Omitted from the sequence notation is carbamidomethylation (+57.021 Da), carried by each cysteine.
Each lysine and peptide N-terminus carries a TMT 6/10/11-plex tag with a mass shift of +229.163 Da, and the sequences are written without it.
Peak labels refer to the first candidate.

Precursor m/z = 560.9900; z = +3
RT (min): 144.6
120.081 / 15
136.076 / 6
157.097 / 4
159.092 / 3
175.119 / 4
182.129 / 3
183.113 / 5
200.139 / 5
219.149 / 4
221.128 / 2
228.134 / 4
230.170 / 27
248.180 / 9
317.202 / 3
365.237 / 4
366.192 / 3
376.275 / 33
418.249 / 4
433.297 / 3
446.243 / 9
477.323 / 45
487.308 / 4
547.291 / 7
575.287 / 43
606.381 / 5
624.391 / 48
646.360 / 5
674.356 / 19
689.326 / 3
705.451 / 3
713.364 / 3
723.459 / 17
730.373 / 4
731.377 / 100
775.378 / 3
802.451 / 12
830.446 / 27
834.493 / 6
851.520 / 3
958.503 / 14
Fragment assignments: 376.28 is y1+; 477.32 is y2+; 624.39 is y3+; 723.46 is y4+; 851.52 is y5+; 317.20 is b1+; 446.24 is b2+; 575.29 is b3+; 674.36 is b4+; 731.38 is b5+; 830.45 is b6+; 958.50 is b7+; 606.38 is y3-H2O+; 705.45 is y4-H2O+; 834.49 is y5-NH3+; 713.36 is b5-H2O+; 418.25 is a2+; 547.29 is a3+; 646.36 is a4+; 802.45 is a6+; 157.10 is int. VG; 200.14 is int. VQ-CO; 228.13 is int. VQ; 120.08 is imm. F; 230.17 is cleaved tag
Best hit: SEEVGVQVFTK
Probability correct: 99%
Molecular formula: C70[13C]8H127N15[15N]2O23
Calculated monoisotopic mass: 1679.9500 Da
Precursor mass error: -1.1 ppm
Matched intensity: 88%
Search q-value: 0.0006
Protein: Transforming growth factor-beta receptor-associated protein 1 (TGFBRAP1, Q8WUH2)
Residues: 553-563
Species: Homo sapiens
Neutral mass: 1679.948 Da

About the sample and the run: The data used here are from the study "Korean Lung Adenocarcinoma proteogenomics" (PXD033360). The origin of the sample is Homo sapiens. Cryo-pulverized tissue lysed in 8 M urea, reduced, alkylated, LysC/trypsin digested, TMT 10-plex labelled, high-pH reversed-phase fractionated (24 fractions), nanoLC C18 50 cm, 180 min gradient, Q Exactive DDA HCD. Experimental condition: material: lung tissue; clinical group: never-smoker lung adenocarcinoma without EGFR or ALK alteration; extract: tryptic peptides, high-pH reversed-phase fraction, global proteome; fraction: 15. Peptides were generated by digestion with trypsin. Instrument: Q Exactive; fragmentation: HCD.